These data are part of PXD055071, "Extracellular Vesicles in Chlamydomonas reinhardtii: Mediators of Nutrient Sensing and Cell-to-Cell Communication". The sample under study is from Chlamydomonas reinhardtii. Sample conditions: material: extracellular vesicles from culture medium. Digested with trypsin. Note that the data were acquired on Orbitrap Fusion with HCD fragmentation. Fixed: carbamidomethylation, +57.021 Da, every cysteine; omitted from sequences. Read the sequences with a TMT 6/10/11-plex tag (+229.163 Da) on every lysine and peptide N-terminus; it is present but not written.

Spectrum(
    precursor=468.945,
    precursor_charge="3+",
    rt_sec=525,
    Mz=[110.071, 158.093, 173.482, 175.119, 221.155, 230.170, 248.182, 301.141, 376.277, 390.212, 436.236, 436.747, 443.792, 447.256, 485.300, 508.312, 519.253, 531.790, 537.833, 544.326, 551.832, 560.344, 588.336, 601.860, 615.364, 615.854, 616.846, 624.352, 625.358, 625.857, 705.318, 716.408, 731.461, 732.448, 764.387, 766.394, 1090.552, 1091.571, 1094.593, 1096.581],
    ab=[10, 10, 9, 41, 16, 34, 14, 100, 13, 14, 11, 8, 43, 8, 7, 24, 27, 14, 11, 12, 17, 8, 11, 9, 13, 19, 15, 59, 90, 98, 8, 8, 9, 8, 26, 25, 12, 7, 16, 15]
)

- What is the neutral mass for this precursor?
  1403.813 Da; that is (m/z − 1.00728) times 3.

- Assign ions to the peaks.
  175.119 y1 +R, 390.212 y3 +SQ, 519.253 y4 +E, 705.318 y6 +AD, 531.790 y7++ +K, 443.792 b4++, 508.312 b5++ +E, 551.832 b6++ +S, 615.854 b7++ +Q, 158.093 y1-NH3, 544.326 internal KAD, 230.170 whole tag

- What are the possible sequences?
  LKADESQR (confident, 99%)